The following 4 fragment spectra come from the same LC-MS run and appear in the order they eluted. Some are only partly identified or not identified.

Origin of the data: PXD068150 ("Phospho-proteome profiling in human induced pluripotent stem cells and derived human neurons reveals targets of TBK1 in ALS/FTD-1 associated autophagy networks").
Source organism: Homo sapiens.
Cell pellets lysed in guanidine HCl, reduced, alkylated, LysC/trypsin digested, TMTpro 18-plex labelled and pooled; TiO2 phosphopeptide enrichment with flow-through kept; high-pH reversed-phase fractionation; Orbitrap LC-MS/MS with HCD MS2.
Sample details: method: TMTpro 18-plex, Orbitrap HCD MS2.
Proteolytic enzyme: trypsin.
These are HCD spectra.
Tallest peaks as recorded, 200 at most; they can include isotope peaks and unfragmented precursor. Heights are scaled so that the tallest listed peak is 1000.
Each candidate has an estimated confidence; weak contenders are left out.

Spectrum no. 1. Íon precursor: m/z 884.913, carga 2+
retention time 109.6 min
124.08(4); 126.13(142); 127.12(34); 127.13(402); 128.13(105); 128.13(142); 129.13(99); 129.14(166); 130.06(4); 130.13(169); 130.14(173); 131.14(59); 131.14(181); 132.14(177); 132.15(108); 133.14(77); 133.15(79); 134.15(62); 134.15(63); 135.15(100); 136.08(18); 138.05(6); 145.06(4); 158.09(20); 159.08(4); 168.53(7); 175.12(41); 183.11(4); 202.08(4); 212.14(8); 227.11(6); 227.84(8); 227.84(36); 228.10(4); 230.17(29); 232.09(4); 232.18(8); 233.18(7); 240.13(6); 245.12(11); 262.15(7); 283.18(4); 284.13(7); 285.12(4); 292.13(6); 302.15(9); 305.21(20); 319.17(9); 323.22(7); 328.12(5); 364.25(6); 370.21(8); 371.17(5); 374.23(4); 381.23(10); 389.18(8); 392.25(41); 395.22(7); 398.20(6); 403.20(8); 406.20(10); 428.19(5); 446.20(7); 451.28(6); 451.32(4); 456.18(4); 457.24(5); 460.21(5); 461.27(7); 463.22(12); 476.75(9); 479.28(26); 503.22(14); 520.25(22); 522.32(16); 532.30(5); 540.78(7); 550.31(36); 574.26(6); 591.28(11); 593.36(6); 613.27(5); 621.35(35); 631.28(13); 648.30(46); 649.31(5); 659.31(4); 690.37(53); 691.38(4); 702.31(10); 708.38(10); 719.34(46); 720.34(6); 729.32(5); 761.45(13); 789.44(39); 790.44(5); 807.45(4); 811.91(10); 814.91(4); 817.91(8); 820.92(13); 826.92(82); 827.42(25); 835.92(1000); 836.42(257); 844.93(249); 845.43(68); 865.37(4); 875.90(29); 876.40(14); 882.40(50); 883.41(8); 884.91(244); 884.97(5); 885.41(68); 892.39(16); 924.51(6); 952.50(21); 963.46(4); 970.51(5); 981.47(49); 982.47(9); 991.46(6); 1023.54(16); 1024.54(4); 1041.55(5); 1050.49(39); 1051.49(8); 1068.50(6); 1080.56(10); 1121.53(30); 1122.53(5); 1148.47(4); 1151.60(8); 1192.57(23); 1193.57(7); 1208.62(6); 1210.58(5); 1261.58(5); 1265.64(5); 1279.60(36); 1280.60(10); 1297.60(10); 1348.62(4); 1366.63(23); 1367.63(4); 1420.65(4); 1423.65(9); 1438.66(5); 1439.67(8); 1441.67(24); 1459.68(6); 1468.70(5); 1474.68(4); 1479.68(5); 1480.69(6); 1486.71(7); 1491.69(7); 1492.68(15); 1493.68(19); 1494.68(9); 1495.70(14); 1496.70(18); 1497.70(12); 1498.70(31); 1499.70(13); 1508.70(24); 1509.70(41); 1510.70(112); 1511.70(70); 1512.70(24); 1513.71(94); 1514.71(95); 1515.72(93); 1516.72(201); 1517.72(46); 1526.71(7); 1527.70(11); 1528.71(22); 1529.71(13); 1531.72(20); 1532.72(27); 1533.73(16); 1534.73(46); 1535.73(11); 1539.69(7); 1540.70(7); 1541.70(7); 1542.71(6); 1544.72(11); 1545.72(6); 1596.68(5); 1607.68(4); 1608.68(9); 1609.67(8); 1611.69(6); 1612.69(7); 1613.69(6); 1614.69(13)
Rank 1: (+304.21)-SSAAS(+79.97)VYAGAGGSGSR - secure
Modified residues: a TMTpro tag on the N-terminus and phosphorylation on S5
Chemical formula: C63[13C]7H115N20[15N]2O29P
Intensity explained: 69%
Bonds covered: 15 of 15
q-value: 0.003
Order taken from the database: none
Matched peaks: [(835.92, "prec-H3PO4++"), (127.13, "tag reporter"), (836.42, "prec-H3PO4++ M+1"), (884.91, "prec++"), (131.14, "tag reporter"), (132.14, "tag reporter"), (130.14, "tag reporter"), (130.13, "tag reporter"), (129.14, "tag reporter"), (128.13, "tag reporter"), (126.13, "tag reporter"), (132.15, "tag reporter"), (128.13, "tag reporter"), (135.15, "tag reporter"), (129.13, "tag reporter"), (133.15, "tag reporter"), (133.14, "tag reporter"), (885.41, "prec++ M+1"), (134.15, "tag reporter"), (134.15, "tag reporter"), (131.14, "tag reporter"), (690.37, "b5-H3PO4"), (882.40, "y10"), (981.47, "y11"), (719.34, "y9"), (648.30, "y8"), (175.12, "y1"), (392.25, "b1"), (789.44, "b6-H3PO4"), (1279.60, "y15-H3PO4"), (550.31, "b3"), (621.35, "b4"), (127.12, "tag reporter"), (875.90, "prec-H2O++"), (479.28, "b2"), (1192.57, "y14-H3PO4"), (520.25, "y6"), (952.50, "b7-H3PO4"), (305.21, "tag ion"), (158.09, "y1-NH3"), (136.08, "imm Y"), (522.32, "a3"), (1023.54, "b8-H3PO4"), (503.22, "y6-NH3"), (876.40, "prec-H2O++ M+1"), (631.28, "y8-NH3"), (463.22, "y5"), (245.12, "y2-NH3"), (591.28, "y7"), (702.31, "y9-NH3"), (406.20, "y4"), (1280.60, "y15-H3PO4 M+1"), (1080.56, "b9-H3PO4"), (302.15, "y3-NH3"), (982.47, "y11 M+1"), (319.17, "y3"), (883.41, "y10 M+1"), (389.18, "y4-NH3"), (1151.60, "b10-H3PO4"), (1193.57, "y14-H3PO4 M+1"), (461.27, "b2-H2O"), (262.15, "y2"), (446.20, "y5-NH3"), (574.26, "y7-NH3"), (364.25, "a1"), (593.36, "a4"), (1208.62, "b11-H3PO4"), (451.28, "a2"), (292.13, "int YAG"), (720.34, "y9 M+1"), (1265.64, "b12-H3PO4"), (532.30, "b3-H2O"), (790.44, "b6-H3PO4 M+1"), (649.31, "y8 M+1"), (159.08, "int SA"), (691.38, "b5-H3PO4 M+1"), (1024.54, "b8-H3PO4 M+1"), (865.37, "y10-NH3"), (1148.47, "y12"), (145.06, "int GS"), (232.09, "int SGS"), (202.08, "int GGS"), (963.46, "y11-H2O")]

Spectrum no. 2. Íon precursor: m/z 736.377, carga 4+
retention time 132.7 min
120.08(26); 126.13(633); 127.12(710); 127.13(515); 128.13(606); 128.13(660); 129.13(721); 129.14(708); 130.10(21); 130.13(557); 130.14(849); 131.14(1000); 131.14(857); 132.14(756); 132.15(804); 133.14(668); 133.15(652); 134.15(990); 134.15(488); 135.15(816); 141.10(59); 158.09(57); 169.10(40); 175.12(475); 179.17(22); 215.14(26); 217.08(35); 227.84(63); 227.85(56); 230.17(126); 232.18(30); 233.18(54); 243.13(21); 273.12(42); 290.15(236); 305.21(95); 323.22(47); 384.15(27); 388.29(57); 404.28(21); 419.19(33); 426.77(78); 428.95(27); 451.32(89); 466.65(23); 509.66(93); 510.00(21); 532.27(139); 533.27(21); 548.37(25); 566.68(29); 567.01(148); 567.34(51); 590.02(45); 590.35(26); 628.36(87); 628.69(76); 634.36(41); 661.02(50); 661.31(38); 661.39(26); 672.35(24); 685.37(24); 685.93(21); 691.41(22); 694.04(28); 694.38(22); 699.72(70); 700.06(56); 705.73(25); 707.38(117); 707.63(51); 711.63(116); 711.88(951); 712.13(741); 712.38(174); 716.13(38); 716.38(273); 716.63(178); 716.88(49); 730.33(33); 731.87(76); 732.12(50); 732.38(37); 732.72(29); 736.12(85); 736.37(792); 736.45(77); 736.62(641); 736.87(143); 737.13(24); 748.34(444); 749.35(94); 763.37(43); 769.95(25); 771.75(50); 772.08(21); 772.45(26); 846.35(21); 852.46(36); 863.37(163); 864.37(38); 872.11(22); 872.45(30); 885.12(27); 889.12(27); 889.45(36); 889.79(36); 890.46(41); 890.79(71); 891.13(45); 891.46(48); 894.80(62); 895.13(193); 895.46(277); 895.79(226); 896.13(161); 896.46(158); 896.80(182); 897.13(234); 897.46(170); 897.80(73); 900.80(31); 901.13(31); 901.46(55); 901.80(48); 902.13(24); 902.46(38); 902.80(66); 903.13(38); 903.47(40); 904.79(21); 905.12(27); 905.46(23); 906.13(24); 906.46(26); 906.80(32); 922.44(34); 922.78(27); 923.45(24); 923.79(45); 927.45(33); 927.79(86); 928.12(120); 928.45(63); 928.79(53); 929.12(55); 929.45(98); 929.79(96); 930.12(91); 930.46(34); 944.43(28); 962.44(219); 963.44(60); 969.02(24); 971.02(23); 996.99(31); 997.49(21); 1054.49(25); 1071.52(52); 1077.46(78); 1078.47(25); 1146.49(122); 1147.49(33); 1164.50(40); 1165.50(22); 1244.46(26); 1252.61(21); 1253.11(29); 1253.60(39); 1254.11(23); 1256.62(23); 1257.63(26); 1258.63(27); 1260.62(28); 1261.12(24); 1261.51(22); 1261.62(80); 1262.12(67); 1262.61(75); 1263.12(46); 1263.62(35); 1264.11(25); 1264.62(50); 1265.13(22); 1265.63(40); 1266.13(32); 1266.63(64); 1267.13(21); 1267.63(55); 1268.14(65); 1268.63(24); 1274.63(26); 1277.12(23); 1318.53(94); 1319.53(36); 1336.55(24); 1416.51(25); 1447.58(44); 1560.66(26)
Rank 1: (+304.21)-K(+304.21)N(+0.98)K(+304.21)LEGDS(+79.97)DVDSELEDR - probable
Modified residues: a TMTpro tag on the N-terminus, a TMTpro tag on K1, deamidation on N2, a TMTpro tag on K3 and phosphorylation on S8
Chemical formula: C102[13C]21H204N25[15N]6O48P
Intensity explained: 74%
Bonds covered: 14 of 16
Order taken from the database: K1-N2, G6-D7
Matched peaks: [(131.14, "tag reporter"), (134.15, "tag reporter"), (711.88, "prec-H3PO4++++"), (131.14, "tag reporter"), (130.14, "tag reporter"), (135.15, "tag reporter"), (132.15, "tag reporter"), (736.37, "prec++++"), (132.14, "tag reporter"), (712.13, "prec-H3PO4++++ M+1"), (129.13, "tag reporter"), (127.12, "tag reporter"), (129.14, "tag reporter"), (133.14, "tag reporter"), (128.13, "tag reporter"), (133.15, "tag reporter"), (736.62, "prec++++ M+1"), (126.13, "tag reporter"), (128.13, "tag reporter"), (130.13, "tag reporter"), (127.13, "tag reporter"), (134.15, "tag reporter"), (175.12, "y1"), (748.34, "y6"), (290.15, "y2"), (962.44, "y8"), (712.38, "prec-H3PO4++++ M+2"), (863.37, "y7"), (567.01, "b7+++"), (736.87, "prec++++ M+2"), (532.27, "y4"), (1146.49, "y10-H3PO4"), (305.21, "tag ion"), (749.35, "y6 M+1"), (1318.53, "y12-H3PO4"), (509.66, "b5+++"), (426.77, "b2++"), (1077.46, "y9"), (731.87, "prec-H2O++++"), (963.44, "y8 M+1"), (158.09, "y1-NH3"), (567.34, "b7+++ M+1"), (661.02, "b9+++"), (732.12, "prec-NH3++++"), (1447.58, "y13-H3PO4"), (273.12, "y2-NH3"), (864.37, "y7 M+1"), (661.31, "y5"), (732.38, "b11+++"), (1319.53, "y12-H3PO4 M+1"), (217.08, "int SE"), (1147.49, "y10-H3PO4 M+1"), (419.19, "y3"), (730.33, "y6-H2O"), (996.99, "y15-H3PO4++"), (732.72, "b11+++ M+1"), (944.43, "y8-H2O"), (694.04, "b10+++"), (428.95, "b3+++"), (885.12, "b15+++"), (1244.46, "y10"), (215.14, "int LE-CO"), (1560.66, "y14-H3PO4"), (1416.51, "y12"), (1078.47, "y9 M+1"), (1054.49, "y16-H3PO4++"), (737.13, "prec++++ M+3"), (466.65, "b4+++"), (694.38, "b10+++ M+1"), (1261.51, "y11-H3PO4"), (533.27, "y4 M+1"), (243.13, "int LE"), (997.49, "y15-H3PO4++ M+1"), (846.35, "y7-NH3"), (510.00, "b5+++ M+1")]

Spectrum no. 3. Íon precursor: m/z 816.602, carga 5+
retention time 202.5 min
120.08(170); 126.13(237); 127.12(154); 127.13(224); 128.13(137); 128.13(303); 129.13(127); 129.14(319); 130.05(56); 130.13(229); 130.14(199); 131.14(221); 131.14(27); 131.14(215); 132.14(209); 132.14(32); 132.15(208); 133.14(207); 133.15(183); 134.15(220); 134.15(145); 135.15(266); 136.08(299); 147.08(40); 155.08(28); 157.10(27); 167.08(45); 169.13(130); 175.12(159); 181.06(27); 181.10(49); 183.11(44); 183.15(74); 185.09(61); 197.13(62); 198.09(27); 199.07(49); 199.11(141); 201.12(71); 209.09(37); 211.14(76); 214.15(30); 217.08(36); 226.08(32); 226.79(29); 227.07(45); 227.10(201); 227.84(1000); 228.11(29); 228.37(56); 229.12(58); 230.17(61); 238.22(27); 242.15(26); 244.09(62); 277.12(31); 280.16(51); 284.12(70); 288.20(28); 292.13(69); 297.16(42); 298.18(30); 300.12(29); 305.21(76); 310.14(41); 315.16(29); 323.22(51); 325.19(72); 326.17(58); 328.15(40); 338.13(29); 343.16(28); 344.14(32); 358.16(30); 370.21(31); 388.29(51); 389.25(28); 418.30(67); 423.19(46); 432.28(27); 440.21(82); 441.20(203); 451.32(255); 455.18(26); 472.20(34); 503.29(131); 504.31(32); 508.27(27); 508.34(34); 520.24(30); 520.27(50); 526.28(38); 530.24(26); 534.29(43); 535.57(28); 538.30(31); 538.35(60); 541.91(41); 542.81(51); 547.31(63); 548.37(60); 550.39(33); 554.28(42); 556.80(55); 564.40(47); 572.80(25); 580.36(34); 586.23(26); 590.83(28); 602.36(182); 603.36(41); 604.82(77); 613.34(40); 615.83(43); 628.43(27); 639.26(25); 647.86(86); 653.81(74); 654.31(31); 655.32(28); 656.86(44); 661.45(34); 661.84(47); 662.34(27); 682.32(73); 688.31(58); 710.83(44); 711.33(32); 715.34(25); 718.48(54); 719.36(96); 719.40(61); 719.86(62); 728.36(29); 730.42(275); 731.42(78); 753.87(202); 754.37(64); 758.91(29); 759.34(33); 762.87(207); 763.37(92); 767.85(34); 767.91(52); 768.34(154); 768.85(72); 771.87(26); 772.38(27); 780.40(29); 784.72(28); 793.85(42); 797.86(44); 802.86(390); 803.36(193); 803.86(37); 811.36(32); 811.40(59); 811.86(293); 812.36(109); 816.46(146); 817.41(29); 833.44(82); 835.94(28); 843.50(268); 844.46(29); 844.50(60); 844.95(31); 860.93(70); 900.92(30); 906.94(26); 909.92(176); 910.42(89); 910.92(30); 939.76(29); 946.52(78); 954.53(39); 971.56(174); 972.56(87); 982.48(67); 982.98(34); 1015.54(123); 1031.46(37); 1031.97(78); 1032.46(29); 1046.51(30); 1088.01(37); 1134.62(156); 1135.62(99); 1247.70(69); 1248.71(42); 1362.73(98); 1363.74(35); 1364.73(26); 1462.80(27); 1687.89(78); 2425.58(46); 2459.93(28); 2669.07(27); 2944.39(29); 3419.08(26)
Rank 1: (+304.21)-K(+304.21)GS(+79.97)DDDGGDSPVQDIDTPEVDLYQLQVNTLR with an M+1 precursor - secure
Modified residues: a TMTpro tag on the N-terminus, a TMTpro tag on K1 and phosphorylation on S3
Chemical formula: C158[13C]14H276N41[15N]4O66P
Intensity explained: 69%
Bonds covered: 20 of 30
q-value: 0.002
Order taken from the database: K1-D6, P11-V12, Q13-D14, D16-T17, P18-V20
Matched peaks: [(802.86, "b10-H2O++"), (129.14, "tag reporter"), (128.13, "tag reporter"), (136.08, "imm Y"), (811.86, "b10++"), (730.42, "y6"), (843.50, "y7"), (135.15, "tag reporter"), (126.13, "tag reporter"), (130.13, "tag reporter"), (127.13, "tag reporter"), (131.14, "tag reporter"), (134.15, "tag reporter"), (131.14, "tag reporter"), (132.14, "tag reporter"), (132.15, "tag reporter"), (133.14, "tag reporter"), (762.87, "b10-H3PO4++"), (441.20, "int PEVD"), (227.10, "int PE"), (130.14, "tag reporter"), (803.36, "b10-H2O++ M+1"), (133.15, "tag reporter"), (602.36, "y5"), (909.92, "b12++"), (971.56, "y8"), (175.12, "y1"), (1134.62, "y9"), (127.12, "tag reporter"), (768.34, "b9++"), (134.15, "tag reporter"), (199.11, "int TP"), (128.13, "tag reporter"), (503.29, "y4"), (169.13, "int PV-CO"), (129.13, "tag reporter"), (812.36, "b10++ M+1"), (1135.62, "y9 M+1"), (1362.73, "y11"), (719.36, "b9-H3PO4++"), (763.37, "b10-H3PO4++ M+1"), (910.42, "b12++ M+1"), (972.56, "y8 M+1"), (440.21, "int PVQD"), (731.42, "y6 M+1"), (1031.97, "b14++ M+1"), (1687.89, "y14"), (604.82, "b6-H3PO4++"), (305.21, "tag ion"), (653.81, "b6++"), (682.32, "b7++"), (325.19, "int PVQ"), (768.85, "b9++ M+1"), (201.12, "int DI-CO"), (860.93, "b12-H3PO4++"), (292.13, "int YQ"), (1247.70, "y10"), (982.48, "b14-H3PO4++"), (547.31, "b5-H3PO4++"), (244.09, "int QD"), (719.86, "b9-H3PO4++ M+1"), (197.13, "int PV"), (185.09, "int SP"), (844.50, "y7 M+1"), (811.40, "b11-H3PO4++"), (229.12, "int DI"), (326.17, "int PEV"), (181.10, "int TP-H2O"), (199.07, "int DT-H2O"), (661.84, "b8-H3PO4++"), (167.08, "int SP-H2O"), (710.83, "b8++"), (554.28, "int PEVDL"), (297.16, "int VNT-H2O"), (1248.71, "y10 M+1"), (310.14, "int TPE-H2O"), (603.36, "y5 M+1"), (328.15, "int TPE"), (954.53, "y8-NH3"), (1031.46, "b14++"), (209.09, "int PE-H2O"), (803.86, "b10-H2O++ M+2"), (1088.01, "b15++"), (217.08, "int DT"), (1363.74, "y11 M+1"), (472.20, "int QDID"), (982.98, "b14-H3PO4++ M+1"), (759.34, "b9-H2O++"), (711.33, "b8++ M+1"), (132.14, "tag reporter"), (344.14, "int DID"), (654.31, "b6++ M+1"), (370.21, "int QLQ"), (844.95, "y14++ M+1"), (214.15, "int QL-CO"), (900.92, "b12-H2O++"), (520.24, "int DLYQ"), (910.92, "b12++ M+2"), (844.46, "y14++"), (300.12, "int DSP"), (315.16, "int VNT"), (228.11, "int PE M+1"), (288.20, "y2"), (343.16, "int VQD"), (835.94, "y14-NH3++"), (389.25, "y3"), (662.34, "b8-H3PO4++ M+1"), (432.28, "b3-H3PO4++"), (157.10, "int SP-CO"), (131.14, "tag reporter"), (1364.73, "y11 M+2"), (242.15, "int QL")]

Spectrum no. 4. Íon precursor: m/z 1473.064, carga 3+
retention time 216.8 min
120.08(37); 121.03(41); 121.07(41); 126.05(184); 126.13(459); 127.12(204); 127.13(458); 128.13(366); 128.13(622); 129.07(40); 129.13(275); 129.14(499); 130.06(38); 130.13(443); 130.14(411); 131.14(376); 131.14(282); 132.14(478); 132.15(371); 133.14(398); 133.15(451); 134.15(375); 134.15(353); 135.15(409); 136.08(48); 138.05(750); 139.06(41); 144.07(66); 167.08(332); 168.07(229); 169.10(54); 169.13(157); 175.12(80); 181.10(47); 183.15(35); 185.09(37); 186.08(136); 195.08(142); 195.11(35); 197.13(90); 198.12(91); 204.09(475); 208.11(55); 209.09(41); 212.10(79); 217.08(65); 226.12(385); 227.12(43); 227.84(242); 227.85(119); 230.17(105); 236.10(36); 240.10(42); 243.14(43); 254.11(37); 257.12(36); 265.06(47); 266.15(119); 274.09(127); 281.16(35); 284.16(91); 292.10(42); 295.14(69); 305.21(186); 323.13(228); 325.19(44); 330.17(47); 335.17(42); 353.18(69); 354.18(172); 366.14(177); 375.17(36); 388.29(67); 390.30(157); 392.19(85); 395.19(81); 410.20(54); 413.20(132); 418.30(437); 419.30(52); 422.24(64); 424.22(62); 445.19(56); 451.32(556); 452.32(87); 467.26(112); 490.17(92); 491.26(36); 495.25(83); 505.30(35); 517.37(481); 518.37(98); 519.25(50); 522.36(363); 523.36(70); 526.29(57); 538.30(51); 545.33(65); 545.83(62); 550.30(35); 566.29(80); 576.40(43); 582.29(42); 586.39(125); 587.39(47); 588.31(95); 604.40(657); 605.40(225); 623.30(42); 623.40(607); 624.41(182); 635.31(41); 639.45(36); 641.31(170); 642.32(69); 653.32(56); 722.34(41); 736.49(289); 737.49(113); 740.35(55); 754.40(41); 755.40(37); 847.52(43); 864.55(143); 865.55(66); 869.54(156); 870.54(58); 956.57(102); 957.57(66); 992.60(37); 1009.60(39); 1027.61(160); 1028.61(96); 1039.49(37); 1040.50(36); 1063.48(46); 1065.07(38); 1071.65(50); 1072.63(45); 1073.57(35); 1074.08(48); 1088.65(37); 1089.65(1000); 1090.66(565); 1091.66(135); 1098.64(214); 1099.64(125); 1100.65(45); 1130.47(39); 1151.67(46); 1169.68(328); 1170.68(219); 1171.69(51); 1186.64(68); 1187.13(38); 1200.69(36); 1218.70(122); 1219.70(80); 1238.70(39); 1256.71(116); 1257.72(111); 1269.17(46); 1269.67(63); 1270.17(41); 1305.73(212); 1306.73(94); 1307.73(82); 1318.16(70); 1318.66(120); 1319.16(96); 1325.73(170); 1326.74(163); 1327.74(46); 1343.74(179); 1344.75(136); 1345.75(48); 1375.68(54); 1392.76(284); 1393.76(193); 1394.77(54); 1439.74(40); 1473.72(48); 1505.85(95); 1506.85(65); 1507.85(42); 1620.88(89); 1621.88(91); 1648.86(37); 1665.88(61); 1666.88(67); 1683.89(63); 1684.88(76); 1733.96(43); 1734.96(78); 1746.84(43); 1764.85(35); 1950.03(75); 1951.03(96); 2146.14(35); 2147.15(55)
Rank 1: (+304.21)-LVSPPASAAASSPSSS(+79.97)PS(+79.97)PQPVSELDLSSEPQQLTAK(+304.21) with an M+1 precursor - favoured or (+304.21)-LVSPPASAAASSPSS(+79.97)SPS(+79.97)PQPVSELDLSSEPQQLTAK(+304.21) with an M+1 precursor - outside chance or (+304.21)-LVSPPASAAASSPS(+79.97)SSPS(+79.97)PQPVSELDLSSEPQQLTAK(+304.21) with an M+1 precursor - outside chance
Matched peaks, taking the likeliest candidate: [(1089.65, "y7"), (604.40, "b3"), (128.13, "tag reporter"), (623.40, "y3"), (1090.66, "y7 M+1"), (451.32, "y1"), (129.14, "tag reporter"), (517.37, "b2"), (132.14, "tag reporter"), (126.13, "tag reporter"), (127.13, "tag reporter"), (133.15, "tag reporter"), (130.13, "tag reporter"), (418.30, "b1"), (130.14, "tag reporter"), (135.15, "tag reporter"), (133.14, "tag reporter"), (226.12, "int PQ"), (131.14, "tag reporter"), (134.15, "tag reporter"), (132.15, "tag reporter"), (128.13, "tag reporter"), (522.36, "y2"), (134.15, "tag reporter"), (167.08, "int SP-H2O"), (1169.68, "b10"), (736.49, "y4"), (1392.76, "y10"), (131.14, "tag reporter"), (129.13, "tag reporter"), (605.40, "b3 M+1"), (1170.68, "b10 M+1"), (1098.64, "b9"), (1305.73, "y9"), (127.12, "tag reporter"), (1393.76, "y10 M+1"), (305.21, "tag ion"), (624.41, "y3 M+1"), (1343.74, "b12"), (354.18, "int PQQ"), (641.31, "int PVSELD"), (1325.73, "b12-H2O"), (1326.74, "b12-H2O M+1"), (1027.61, "b8"), (169.13, "int PV-CO"), (390.30, "a1"), (869.54, "b6"), (864.55, "y5"), (1344.75, "b12 M+1"), (1091.66, "y7 M+2"), (413.20, "int PVSE"), (1099.64, "b9 M+1"), (586.39, "b3-H2O"), (1218.70, "y8"), (1318.66, "y21++ M+1"), (266.15, "int PPA"), (1256.71, "b11"), (737.49, "y4 M+1"), (467.26, "int PQQL"), (1257.72, "b11 M+1"), (956.57, "b7"), (518.37, "b2 M+1"), (1319.16, "y21++ M+2"), (1951.03, "y15 M+1"), (1028.61, "b8 M+1"), (1505.85, "y11"), (1306.73, "y9 M+1"), (490.17, "int PS(+79.97)PQ"), (284.16, "int VSP"), (1621.88, "y12 M+1"), (198.12, "int PQ-CO"), (197.13, "int PV"), (1620.88, "y12"), (452.32, "y1 M+1"), (495.25, "int PPASAA"), (1307.73, "y9 M+2"), (1219.70, "y8 M+1"), (1734.96, "y13 M+1"), (1684.88, "b16-H3PO4 M+1"), (1950.03, "y15"), (1318.16, "y21++"), (523.36, "y2 M+1"), (642.32, "int PVSELD M+1"), (353.18, "int SPPA"), (957.57, "b7 M+1"), (865.55, "y5 M+1"), (217.08, "int SE"), (545.33, "y7++"), (1506.85, "y11 M+1"), (422.24, "int PQPV"), (1269.67, "y21-H3PO4++ M+1"), (1683.89, "b16-H3PO4"), (424.22, "int PPASA"), (545.83, "y7++ M+1"), (870.54, "b6 M+1"), (526.29, "int PVSEL"), (445.19, "int SELD"), (2147.15, "y17 M+1"), (1394.77, "y10 M+2"), (169.10, "int PA"), (419.30, "b1 M+1"), (1171.69, "b10 M+2"), (1071.65, "y7-H2O"), (1074.08, "y17++ M+1"), (1345.75, "b12 M+2"), (265.06, "int S(+79.97)P"), (330.17, "int SEL"), (587.39, "b3-H2O M+1"), (1151.67, "b10-H2O"), (1269.17, "y21-H3PO4++"), (1327.74, "b12-H2O M+2"), (1100.65, "b9 M+2"), (1072.63, "y7-NH3"), (325.19, "int QPV"), (576.40, "a3"), (227.12, "int PQ M+1"), (1733.96, "y13"), (847.52, "y5-NH3"), (1507.85, "y11 M+2"), (1270.17, "y21-H3PO4++ M+2"), (1009.60, "b8-H2O"), (1238.70, "b11-H2O"), (1065.07, "y17-NH3++"), (992.60, "y6"), (185.09, "int SP"), (1200.69, "y8-H2O"), (257.12, "int QQ"), (1073.57, "y17++"), (195.11, "int PP"), (2146.14, "y17")]